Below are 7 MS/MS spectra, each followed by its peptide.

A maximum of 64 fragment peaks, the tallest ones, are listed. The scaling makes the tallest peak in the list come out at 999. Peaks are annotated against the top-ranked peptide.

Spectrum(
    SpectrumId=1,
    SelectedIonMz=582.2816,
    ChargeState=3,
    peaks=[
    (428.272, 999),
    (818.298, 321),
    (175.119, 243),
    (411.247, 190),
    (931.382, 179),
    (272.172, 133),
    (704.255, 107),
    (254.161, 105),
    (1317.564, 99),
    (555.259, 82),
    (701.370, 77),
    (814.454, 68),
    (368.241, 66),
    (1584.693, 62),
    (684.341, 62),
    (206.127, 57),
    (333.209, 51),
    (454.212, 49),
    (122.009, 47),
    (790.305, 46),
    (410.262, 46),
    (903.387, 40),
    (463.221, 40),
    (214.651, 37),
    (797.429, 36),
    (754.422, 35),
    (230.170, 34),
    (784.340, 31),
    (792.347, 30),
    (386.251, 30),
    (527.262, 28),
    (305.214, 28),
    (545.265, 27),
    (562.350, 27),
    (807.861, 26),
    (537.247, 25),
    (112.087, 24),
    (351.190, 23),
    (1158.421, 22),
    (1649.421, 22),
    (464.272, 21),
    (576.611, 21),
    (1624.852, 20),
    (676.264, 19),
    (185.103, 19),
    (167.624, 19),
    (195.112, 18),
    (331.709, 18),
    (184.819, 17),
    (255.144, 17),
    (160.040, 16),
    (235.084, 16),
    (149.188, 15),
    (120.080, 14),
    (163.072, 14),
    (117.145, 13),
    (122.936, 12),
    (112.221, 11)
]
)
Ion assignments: 175.119 y1 | 428.272 y3 | 701.370 y6 | 351.190 y6^2 | 814.454 y7 | 464.272 y8^2 | 454.212 b1 | 555.259 b2 | 704.255 b3 | 818.298 b4 | 931.382 b5 | 1317.564 b9 | 410.262 y3-H2O | 411.247 y3-NH3 | 206.127 y3-NH3^2 | 684.341 y6-NH3 | 797.429 y7-NH3 | 537.247 b2-H2O | 527.262 a2 | 676.264 a3 | 790.305 a4 | 903.387 a5 | 576.611 precursor-NH3^3 | 254.161 internal PR | 112.087 Imm-R-NH3 | 305.214 tag ion
Top hit: [+304.2071]-C[+45.9877]TC[+45.9877]NLLGTDPRR
Posterior probability: 90%

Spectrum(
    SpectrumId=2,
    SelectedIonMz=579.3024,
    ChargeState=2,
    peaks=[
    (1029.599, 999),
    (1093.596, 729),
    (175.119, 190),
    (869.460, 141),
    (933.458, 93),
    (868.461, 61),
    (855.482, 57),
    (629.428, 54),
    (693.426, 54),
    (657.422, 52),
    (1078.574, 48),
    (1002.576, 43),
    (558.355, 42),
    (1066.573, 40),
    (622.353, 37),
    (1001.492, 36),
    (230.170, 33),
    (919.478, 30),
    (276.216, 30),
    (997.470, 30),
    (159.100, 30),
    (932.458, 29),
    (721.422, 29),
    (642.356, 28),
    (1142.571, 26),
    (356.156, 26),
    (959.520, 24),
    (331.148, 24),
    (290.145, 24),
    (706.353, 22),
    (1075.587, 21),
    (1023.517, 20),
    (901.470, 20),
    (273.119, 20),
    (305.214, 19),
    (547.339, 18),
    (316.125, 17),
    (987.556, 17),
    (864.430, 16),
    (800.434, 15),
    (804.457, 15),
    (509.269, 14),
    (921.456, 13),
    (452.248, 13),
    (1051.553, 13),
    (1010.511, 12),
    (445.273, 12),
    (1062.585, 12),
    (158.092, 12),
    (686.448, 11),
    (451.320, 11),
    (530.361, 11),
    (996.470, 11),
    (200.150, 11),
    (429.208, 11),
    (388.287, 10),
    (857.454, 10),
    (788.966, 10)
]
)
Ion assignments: 175.119 y1 | 290.145 y2 | 706.353 y6 | 452.248 b1 | 509.269 b2 | 622.353 b3 | 721.422 b4 | 868.461 b5 | 158.092 y1-NH3 | 273.119 y2-NH3 | 642.356 y6-CH4SO | 445.273 b2-CH4SO | 558.355 b3-CH4SO | 657.422 b4-CH4SO | 804.457 b5-CH4SO | 693.426 a4 | 305.214 tag ion
Top hit: [TMTpro]-M[Oxidation]GLVM[Oxidation]DR
Posterior probability: 90%
Mods: a TMTpro tag on the N-terminus, oxidation on M1 and oxidation on M5
Chemical formula: C41[13C]7H85N11[15N]2O15S2
Explained intensity: 19%
Cleavages seen: 6 of 6
Stretches of unproven order: none

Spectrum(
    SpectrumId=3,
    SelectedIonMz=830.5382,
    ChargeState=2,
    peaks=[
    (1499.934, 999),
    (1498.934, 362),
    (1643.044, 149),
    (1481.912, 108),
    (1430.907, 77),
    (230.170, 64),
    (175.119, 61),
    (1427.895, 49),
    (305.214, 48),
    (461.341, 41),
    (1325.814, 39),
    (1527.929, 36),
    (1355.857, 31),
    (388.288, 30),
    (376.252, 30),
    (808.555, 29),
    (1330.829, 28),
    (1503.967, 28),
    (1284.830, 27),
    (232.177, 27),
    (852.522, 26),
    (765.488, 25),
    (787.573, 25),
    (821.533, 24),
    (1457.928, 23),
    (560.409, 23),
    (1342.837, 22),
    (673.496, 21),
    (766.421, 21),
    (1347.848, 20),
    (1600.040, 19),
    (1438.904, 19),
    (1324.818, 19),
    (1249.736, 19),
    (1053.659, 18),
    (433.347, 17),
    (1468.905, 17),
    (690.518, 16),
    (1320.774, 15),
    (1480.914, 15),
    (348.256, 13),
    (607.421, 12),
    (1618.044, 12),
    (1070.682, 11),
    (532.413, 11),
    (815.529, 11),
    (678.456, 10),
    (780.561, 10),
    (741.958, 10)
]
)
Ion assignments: 175.119 y1 | 607.421 y2 | 678.456 y3 | 765.488 y4 | 852.522 y5 | 1284.830 y6 | 376.252 b1 | 808.555 b2 | 1053.659 b5 | 348.256 a1 | 780.561 a2 | 821.533 precursor-H2O^2 | 305.214 tag ion
Top hit: [TMTpro]-AK[TMTpro]SSAK[TMTpro]R
Posterior probability: 90%
Mods: a TMTpro tag on the N-terminus, a TMTpro tag on K2 and a TMTpro tag on K6
Chemical formula: C54[13C]21H133N15[15N]6O19
Explained intensity: 12%
Cleavages seen: 6 of 6
Stretches of unproven order: none

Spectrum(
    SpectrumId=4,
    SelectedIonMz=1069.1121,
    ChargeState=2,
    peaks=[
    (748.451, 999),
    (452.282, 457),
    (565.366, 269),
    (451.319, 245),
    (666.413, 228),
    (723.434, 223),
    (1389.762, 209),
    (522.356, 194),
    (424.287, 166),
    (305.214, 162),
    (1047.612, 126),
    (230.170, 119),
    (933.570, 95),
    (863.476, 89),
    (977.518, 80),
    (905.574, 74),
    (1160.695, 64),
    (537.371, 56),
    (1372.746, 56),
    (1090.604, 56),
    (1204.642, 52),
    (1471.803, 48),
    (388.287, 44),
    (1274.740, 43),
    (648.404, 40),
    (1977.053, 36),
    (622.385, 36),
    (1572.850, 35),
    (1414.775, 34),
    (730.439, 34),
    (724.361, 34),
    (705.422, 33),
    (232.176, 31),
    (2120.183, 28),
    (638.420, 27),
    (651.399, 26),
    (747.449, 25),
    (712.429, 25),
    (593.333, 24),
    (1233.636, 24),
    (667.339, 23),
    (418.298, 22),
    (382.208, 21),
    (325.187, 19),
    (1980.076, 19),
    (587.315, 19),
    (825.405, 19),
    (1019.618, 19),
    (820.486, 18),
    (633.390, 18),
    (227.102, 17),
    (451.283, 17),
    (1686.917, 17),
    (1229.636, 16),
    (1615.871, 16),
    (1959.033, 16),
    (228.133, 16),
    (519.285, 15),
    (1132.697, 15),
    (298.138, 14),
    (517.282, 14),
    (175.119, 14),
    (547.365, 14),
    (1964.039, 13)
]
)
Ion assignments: 451.319 y1 | 522.356 y2 | 651.399 y3 | 748.451 y4 | 863.476 y5 | 977.518 y6 | 1090.604 y7 | 1204.642 y8 | 1414.775 y10 | 1471.803 y11 | 1572.850 y12 | 452.282 b1 | 565.366 b2 | 666.413 b3 | 723.434 b4 | 820.486 b5 | 933.570 b6 | 1047.612 b7 | 1160.695 b8 | 1274.740 b9 | 1389.762 b10 | 1615.871 b12 | 633.390 y3-H2O | 730.439 y4-H2O | 648.404 b3-H2O | 705.422 b4-H2O | 1372.746 b10-NH3 | 424.287 a1 | 537.371 a2 | 638.420 a3 | 905.574 a6 | 1019.618 a7 | 1132.697 a8 | 227.102 internal PE | 228.133 internal LN | 298.138 internal PEA | 325.187 internal PLN | 382.208 internal GPLN | 667.339 internal PLNLND | 305.214 tag ion
Top hit: [TMTpro]-FLTGPLNLNDPEAK[TMTpro]
Posterior probability: 99%
Mods: a TMTpro tag on the N-terminus and a TMTpro tag on K14
Chemical formula: C85[13C]14H159N19[15N]4O28
Explained intensity: 87%
Cleavages seen: 13 of 13
Stretches of unproven order: none

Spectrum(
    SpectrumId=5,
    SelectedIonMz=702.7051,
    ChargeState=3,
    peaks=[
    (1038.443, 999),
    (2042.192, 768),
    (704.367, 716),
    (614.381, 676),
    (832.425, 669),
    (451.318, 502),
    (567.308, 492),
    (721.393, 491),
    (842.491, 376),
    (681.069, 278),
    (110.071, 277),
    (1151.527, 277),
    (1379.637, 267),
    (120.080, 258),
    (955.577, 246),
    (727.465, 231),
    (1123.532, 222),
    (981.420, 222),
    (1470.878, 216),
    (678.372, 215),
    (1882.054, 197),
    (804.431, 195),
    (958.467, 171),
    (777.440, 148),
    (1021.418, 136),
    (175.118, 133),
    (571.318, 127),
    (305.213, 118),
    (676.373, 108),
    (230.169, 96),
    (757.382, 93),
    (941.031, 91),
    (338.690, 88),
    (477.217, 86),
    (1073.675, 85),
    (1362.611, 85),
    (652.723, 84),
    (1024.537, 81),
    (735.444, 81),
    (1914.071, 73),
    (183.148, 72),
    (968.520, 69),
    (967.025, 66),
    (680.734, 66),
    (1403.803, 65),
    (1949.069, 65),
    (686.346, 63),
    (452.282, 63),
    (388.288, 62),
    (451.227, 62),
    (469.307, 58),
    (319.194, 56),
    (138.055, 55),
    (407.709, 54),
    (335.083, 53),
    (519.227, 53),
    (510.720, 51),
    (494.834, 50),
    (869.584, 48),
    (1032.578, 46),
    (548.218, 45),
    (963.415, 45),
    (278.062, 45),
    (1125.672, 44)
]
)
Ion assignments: 451.318 y1 | 614.381 y2 | 727.465 y3 | 842.491 y4 | 955.577 y5 | 1125.672 y7 | 452.282 b1 | 567.308 b2 | 704.367 b3 | 832.425 b4 | 981.420 b5 | 1038.443 b6 | 1151.527 b7 | 1379.637 b9 | 407.709 b4-H2O^2 | 963.415 b5-H2O | 1021.418 b6-NH3 | 510.720 b6-H2O^2 | 1362.611 b9-NH3 | 676.373 a3 | 804.431 a4 | 1123.532 a7 | 278.062 internal QC[+45.9877] | 335.083 internal QC[+45.9877]G | 110.071 Imm-H | 120.080 Imm-F | 305.213 tag ion
Top hit: [+304.2071]-FDHQC[+45.9877]GLLDIYK[+304.2071]
Posterior probability: 90%

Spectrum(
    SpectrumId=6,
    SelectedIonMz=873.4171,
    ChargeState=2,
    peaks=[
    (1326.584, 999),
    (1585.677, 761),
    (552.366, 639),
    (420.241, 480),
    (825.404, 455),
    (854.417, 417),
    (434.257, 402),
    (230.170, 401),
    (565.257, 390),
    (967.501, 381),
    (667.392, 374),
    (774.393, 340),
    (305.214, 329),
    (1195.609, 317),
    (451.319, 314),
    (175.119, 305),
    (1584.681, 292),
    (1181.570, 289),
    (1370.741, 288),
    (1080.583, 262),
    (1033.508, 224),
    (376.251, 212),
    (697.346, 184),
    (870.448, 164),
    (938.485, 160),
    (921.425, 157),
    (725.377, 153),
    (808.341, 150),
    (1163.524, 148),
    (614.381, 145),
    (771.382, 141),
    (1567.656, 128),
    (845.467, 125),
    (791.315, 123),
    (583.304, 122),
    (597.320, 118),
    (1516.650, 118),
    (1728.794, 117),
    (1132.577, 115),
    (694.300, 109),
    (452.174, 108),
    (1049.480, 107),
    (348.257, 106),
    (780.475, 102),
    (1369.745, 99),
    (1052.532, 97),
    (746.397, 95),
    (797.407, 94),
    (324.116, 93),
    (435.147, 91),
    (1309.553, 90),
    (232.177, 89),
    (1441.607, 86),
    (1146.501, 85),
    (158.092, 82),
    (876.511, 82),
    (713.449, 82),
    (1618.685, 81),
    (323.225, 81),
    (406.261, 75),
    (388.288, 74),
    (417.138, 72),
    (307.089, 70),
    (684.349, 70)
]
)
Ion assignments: 175.119 y1 | 324.116 y2 | 452.174 y3 | 565.257 y4 | 694.300 y5 | 808.341 y6 | 921.425 y7 | 1049.480 y8 | 1163.524 y9 | 1326.584 y10 | 420.241 b1 | 583.304 b2 | 697.346 b3 | 825.404 b4 | 938.485 b5 | 1052.532 b6 | 1181.570 b7 | 158.092 y1-NH3 | 307.089 y2-NH3 | 435.147 y3-NH3 | 791.315 y6-NH3 | 1146.501 y9-NH3 | 1309.553 y10-NH3 | 797.407 a4 | 305.214 tag ion
Top hit: [+304.2071]-DYNQLNELQC[+45.9877]R
Posterior probability: 90%

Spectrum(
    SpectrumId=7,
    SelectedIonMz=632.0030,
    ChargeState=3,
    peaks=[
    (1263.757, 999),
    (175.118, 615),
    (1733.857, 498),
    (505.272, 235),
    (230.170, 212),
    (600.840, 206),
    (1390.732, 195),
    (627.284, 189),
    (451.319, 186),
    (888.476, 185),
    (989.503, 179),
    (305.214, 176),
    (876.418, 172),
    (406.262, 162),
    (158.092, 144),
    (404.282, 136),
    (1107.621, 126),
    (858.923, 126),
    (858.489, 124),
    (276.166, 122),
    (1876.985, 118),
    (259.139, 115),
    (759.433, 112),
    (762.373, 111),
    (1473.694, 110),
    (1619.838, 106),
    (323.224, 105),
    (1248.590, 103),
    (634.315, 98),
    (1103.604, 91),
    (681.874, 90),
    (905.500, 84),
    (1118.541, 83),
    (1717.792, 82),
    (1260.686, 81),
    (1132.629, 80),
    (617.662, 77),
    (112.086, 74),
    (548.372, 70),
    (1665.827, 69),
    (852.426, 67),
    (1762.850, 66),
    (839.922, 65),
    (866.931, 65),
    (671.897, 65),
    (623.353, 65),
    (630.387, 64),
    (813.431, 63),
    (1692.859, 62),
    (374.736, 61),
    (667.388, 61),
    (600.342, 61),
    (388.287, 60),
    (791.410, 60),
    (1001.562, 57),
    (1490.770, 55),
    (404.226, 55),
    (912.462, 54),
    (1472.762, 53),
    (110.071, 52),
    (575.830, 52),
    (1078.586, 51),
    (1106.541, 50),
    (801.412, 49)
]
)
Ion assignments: 175.118 y1 | 276.166 y2 | 404.226 y3 | 505.272 y4 | 634.315 y5 | 762.373 y6 | 876.418 y7 | 989.503 y8 | 1118.541 y9 | 404.282 b1 | 905.500 b5 | 1132.629 b7 | 1260.686 b8 | 1490.770 b10 | 158.092 y1-NH3 | 259.139 y2-NH3 | 1473.694 y12-NH3 | 630.387 b3-NH3 | 759.433 b4-NH3 | 888.476 b5-NH3 | 1001.562 b6-NH3 | 1472.762 b10-H2O | 801.412 b11-NH3^2 | 112.086 Imm-R-NH3 | 305.214 tag ion
Top hit: [TMTpro]-VSREELNQETQTR
Posterior probability: 99%
Mods: a TMTpro tag on the N-terminus
Chemical formula: C71[13C]7H133N23[15N]2O29
Explained intensity: 39%
Cleavages seen: 10 of 12
Stretches of unproven order: S2-E4

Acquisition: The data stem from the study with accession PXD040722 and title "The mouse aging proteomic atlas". Material from Mus musculus was analysed. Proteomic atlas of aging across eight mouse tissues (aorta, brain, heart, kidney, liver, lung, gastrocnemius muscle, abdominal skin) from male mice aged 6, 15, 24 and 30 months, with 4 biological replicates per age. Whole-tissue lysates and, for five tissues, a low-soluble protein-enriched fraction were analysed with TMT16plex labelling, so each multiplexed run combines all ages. Digested with trypsin. The mass spectrometer was Orbitrap Fusion Lumos.